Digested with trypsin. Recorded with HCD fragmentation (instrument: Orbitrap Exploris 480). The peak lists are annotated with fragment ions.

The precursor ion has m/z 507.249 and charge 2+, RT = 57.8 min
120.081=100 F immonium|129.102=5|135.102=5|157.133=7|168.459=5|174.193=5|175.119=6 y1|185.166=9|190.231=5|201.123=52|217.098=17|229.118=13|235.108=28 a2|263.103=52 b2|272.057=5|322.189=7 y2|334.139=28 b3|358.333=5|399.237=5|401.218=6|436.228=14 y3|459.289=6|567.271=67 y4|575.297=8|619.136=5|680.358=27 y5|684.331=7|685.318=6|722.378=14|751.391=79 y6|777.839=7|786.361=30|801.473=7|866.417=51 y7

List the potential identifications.
FDAIMNFR (prob. 99%)

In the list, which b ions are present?
b2 and b3.

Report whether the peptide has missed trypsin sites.
It has none.